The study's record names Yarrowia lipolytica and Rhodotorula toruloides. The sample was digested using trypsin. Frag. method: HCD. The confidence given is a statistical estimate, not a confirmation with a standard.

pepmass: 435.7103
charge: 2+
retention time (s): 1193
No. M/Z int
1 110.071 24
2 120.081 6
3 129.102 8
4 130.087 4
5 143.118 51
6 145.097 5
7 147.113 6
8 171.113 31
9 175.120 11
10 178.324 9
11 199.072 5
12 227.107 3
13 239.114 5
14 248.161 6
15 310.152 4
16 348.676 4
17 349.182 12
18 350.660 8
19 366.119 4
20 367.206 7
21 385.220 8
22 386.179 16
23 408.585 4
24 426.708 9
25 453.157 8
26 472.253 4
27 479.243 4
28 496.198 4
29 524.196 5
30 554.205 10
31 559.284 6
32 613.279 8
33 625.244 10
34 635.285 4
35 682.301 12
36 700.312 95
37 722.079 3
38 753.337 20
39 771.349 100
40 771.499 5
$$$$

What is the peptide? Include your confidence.
- VASC(+125.05)HTK, 0.99

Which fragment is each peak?
147.113	y1+
248.161	y2+
385.220	y3+
613.279	y4+
700.312	y5+
350.660	y5++
771.349	y6+
386.179	y6++
171.113	b2+
129.102	y1-H2O+
130.087	y1-NH3+
367.206	y3-H2O+
682.301	y5-H2O+
753.337	y6-H2O+
143.118	a2+
426.708	precursor-H2O++
239.114	internal HT
453.157	internal SC(+125.05)H
524.196	internal ASC(+125.05)H
554.205	internal SC(+125.05)HT
110.071	imm(H)

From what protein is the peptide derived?
Mitochondrial import inner membrane translocase subunit (Rt10032_c06g2737, A0A511KEC0, Rhodotorula toruloides), residues 40 to 46; the same sequence is also encoded elsewhere (other genes: 1).

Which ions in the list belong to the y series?
y1, y2, y3, y4, y5 and y6.

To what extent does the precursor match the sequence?
The computed m/z is 435.7105; the error is therefore -0.6 ppm.

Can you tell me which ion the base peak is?
The peak at m/z 771.349 is y6+: the last 6 residues (ASCHTK), charge 1+.